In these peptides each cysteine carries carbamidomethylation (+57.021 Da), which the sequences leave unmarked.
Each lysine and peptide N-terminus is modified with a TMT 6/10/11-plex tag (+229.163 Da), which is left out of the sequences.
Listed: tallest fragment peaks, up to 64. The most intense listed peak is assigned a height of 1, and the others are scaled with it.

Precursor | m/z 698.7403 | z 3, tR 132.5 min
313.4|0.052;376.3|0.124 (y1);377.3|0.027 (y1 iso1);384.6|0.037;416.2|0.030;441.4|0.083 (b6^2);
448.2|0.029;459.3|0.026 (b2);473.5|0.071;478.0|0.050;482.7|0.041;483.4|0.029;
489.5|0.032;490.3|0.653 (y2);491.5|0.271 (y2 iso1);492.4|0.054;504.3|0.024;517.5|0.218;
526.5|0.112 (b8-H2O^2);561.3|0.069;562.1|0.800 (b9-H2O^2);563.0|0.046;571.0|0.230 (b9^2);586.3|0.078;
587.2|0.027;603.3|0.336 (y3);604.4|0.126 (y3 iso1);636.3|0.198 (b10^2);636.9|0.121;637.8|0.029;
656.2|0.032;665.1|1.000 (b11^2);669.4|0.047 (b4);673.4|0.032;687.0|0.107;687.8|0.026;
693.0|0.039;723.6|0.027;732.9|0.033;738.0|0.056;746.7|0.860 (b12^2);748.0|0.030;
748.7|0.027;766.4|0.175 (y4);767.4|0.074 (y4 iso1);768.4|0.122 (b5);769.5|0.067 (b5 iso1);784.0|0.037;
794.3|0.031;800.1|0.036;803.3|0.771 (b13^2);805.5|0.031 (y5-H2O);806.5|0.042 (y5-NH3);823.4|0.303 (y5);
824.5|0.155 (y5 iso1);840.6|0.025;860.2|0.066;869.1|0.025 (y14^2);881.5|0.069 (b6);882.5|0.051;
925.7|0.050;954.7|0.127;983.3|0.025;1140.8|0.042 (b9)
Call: QTPLVLTSAMGYINK
P(correct): 0.99
PTMs: only the fixed ones
Theoretical neutral mass: 2093.1960 Da
Backbone bonds with an ion: 11 of 14
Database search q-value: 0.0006
Order taken from the database: P3-L4, T7-A9

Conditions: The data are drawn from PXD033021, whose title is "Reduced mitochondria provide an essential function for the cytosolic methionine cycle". The sample comes from Paratrimastix pyriformis. Conditions of this sample: material: cells; tmt channels: differential centrifugation subcellular fractions (LOPIT). Proteolysis: trypsin. Instrument used: Orbitrap Fusion. Fragmentation used: CID. MS2 resolution: low (0.5 m/z tolerance).